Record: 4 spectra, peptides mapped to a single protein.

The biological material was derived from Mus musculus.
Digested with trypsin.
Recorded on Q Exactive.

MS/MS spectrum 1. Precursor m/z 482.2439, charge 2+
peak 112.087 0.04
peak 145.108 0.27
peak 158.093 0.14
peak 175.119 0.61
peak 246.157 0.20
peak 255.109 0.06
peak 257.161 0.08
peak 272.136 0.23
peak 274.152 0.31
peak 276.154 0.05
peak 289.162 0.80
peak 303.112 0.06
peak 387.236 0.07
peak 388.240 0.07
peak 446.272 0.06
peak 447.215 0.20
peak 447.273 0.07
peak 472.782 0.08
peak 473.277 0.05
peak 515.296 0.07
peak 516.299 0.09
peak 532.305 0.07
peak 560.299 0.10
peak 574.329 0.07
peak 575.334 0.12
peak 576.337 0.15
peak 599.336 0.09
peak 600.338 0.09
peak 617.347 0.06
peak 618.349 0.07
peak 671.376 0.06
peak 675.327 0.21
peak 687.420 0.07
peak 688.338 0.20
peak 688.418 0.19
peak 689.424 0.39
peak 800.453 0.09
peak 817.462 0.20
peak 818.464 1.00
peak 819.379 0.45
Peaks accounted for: 175.119 (y1), 289.162 (y2), 688.338 (y6), 447.215 (b3), 560.299 (b4), 675.327 (b5), 158.093 (y1-NH3), 272.136 (y2-NH3), 532.305 (a4), 112.087 (imm R-NH3), 145.108 (cleaved tag)
Proposed sequence: [iTRAQ4plex]-MGNLDNR, firm

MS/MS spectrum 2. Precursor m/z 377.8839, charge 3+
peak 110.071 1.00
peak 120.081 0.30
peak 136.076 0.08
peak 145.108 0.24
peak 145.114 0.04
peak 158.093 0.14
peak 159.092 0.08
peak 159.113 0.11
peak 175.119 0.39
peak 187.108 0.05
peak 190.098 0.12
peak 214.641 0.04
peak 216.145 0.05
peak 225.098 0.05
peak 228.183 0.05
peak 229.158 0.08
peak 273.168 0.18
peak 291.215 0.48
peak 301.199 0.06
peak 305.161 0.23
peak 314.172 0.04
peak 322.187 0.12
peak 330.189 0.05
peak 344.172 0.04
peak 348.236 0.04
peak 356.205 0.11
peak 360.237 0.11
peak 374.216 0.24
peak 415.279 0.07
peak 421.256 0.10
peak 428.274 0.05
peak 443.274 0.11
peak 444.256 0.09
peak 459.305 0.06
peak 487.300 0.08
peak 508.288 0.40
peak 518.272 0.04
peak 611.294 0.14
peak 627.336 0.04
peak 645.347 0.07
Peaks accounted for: 175.119 (y1), 322.187 (y2), 421.256 (y3), 508.288 (y4), 645.347 (y5), 273.168 (b1), 374.216 (b2), 487.300 (b3), 158.093 (y1-NH3), 305.161 (y2-NH3), 627.336 (y5-H2O), 314.172 (y5-H2O 2+), 459.305 (a3), 159.113 (SV-CO internal), 187.108 (SV internal), 225.098 (HS internal), 110.071 (imm H), 120.081 (imm F), 145.108 (cleaved tag)
Proposed sequence: [iTRAQ4plex]-QTIHSVFR, firm

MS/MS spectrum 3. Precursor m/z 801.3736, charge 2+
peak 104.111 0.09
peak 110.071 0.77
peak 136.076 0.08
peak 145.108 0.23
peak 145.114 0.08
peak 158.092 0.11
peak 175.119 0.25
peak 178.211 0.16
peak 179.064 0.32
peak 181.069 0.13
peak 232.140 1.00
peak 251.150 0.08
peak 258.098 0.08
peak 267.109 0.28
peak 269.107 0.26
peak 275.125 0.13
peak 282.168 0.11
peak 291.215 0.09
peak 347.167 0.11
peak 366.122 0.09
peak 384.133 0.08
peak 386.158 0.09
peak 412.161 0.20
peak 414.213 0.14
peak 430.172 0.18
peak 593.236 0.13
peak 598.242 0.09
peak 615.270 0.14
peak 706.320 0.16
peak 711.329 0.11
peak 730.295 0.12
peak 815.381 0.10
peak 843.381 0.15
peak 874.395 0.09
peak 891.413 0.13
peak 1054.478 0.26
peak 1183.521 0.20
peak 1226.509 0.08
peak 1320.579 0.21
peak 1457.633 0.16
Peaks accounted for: 175.119 (y1), 232.140 (y2), 347.167 (y3), 615.270 (y5), 891.413 (y7), 1054.478 (y8), 1183.521 (y9), 1320.579 (y10), 282.168 (b1), 711.329 (b4), 874.395 (b5), 158.092 (y1-NH3), 598.242 (y5-NH3), 251.150 (LH internal), 267.109 (HE internal), 269.107 (HM internal), 384.133 (HMD internal), 412.161 (HEY-H2O internal), 414.213 (YLH internal), 430.172 (HEY internal), 593.236 (HEYY internal), 110.071 (imm H), 136.076 (imm Y), 145.108 (cleaved tag)
Proposed sequence: [iTRAQ4plex]-HHEYYLHMDGR, firm

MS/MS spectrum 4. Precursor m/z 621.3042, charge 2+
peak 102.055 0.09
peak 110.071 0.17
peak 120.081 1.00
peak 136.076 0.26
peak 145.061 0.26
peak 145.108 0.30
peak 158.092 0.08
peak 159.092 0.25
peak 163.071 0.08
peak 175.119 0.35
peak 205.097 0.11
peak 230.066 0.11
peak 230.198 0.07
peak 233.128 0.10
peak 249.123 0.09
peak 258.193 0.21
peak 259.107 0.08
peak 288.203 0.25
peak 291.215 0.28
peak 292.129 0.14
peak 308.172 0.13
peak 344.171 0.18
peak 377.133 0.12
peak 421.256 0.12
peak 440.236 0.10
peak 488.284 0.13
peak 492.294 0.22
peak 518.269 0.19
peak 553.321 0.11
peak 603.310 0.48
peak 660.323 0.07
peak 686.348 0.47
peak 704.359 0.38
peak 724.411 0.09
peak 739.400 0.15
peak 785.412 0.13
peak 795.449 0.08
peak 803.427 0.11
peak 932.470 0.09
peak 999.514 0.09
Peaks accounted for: 163.071 (y2), 258.193 (b1), 488.284 (b3), 603.310 (b4), 704.359 (b5), 803.427 (b6), 932.470 (b7), 145.061 (y2-H2O), 292.129 (y3-H2O), 686.348 (b5-H2O), 785.412 (b6-H2O), 230.198 (a1), 205.097 (FG internal), 102.055 (imm E), 120.081 (imm F), 145.108 (cleaved tag)
Proposed sequence: [iTRAQ4plex]-ITEDTVEFGS, firm

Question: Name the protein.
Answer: ATP-binding cassette sub-family D member 3 (Abcd3, P55096).

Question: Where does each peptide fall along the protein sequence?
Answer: MGNLDNR (175-181), QTIHSVFR (290-297), HHEYYLHMDGR (632-642), ITEDTVEFGS (650-659).

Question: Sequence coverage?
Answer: 36 of 659 residues; coverage 5%.